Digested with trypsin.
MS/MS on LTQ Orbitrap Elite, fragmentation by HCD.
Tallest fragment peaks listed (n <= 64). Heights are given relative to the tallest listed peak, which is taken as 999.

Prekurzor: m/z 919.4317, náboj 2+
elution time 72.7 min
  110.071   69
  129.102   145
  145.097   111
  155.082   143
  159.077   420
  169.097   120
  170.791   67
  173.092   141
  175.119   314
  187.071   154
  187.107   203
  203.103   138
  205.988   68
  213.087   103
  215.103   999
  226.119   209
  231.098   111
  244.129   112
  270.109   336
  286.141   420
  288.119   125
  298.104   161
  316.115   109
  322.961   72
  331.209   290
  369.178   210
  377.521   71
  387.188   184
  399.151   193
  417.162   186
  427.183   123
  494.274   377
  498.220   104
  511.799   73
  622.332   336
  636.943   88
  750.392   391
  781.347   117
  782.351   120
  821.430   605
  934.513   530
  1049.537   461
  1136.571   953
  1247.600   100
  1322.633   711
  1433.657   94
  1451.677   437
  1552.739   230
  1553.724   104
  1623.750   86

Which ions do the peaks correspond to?
175.119 y1
331.209 y3
494.274 y4
622.332 y5
750.392 y6
821.430 y7
934.513 y8
1049.537 y9
1136.571 y10
1322.633 y11
1451.677 y12
1552.739 y13
1623.750 y14
215.103 b2
286.141 b3
387.188 b4
1433.657 y12-H2O
369.178 b4-H2O
498.220 b5-H2O
187.107 a2
145.097 int AT-CO
155.082 int AT-H2O
159.077 int DA-CO
173.092 int AT
187.071 int DA
203.103 int TE-CO
213.087 int TE-H2O
231.098 int TE
270.109 int DAT-H2O
288.119 int DAT
298.104 int EE(cam)-H2O
316.115 int EE(cam)
399.151 int TEE(cam)-H2O
417.162 int TEE(cam)

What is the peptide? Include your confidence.
VDATEE(cam)SDLAQQYGVR (0.90)

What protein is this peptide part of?
Protein disulfide-isomerase (P4HB, P07237), residues 82 to 97.